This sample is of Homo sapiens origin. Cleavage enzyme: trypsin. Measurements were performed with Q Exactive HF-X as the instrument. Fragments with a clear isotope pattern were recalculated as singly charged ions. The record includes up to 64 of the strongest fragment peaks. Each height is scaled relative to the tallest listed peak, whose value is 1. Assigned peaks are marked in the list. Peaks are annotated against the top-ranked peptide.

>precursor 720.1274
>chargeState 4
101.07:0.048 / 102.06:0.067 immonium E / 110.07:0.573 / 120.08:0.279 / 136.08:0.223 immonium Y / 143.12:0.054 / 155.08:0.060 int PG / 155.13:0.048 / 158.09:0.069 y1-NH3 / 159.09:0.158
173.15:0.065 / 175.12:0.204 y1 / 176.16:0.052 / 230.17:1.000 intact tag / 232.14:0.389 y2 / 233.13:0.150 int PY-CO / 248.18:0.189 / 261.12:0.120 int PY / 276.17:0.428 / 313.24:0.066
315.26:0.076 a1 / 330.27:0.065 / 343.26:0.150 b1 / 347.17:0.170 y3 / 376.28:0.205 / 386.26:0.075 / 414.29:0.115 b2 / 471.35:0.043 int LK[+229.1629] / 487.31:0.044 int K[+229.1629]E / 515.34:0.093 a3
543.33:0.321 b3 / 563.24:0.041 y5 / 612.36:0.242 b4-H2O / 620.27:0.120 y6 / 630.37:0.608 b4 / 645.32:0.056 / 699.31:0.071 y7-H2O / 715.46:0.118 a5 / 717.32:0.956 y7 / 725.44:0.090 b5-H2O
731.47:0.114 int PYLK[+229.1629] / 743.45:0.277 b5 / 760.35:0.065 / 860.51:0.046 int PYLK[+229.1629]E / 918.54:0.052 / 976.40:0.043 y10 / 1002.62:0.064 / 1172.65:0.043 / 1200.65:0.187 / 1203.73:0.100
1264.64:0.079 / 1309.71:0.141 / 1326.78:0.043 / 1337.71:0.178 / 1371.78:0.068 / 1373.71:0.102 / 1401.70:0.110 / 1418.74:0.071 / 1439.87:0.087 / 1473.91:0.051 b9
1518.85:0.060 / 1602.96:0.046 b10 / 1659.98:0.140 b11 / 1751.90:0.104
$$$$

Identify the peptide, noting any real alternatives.
* [+229.1629]-IAESIPYLK[+229.1629]EGIESGDPGTDDGR: 0.99

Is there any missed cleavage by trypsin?
1, namely after K9.

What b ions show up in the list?
b1, b2, b3, b4, b5, b9, b10 and b11.

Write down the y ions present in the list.
y1, y2, y3, y5, y6, y7 and y10.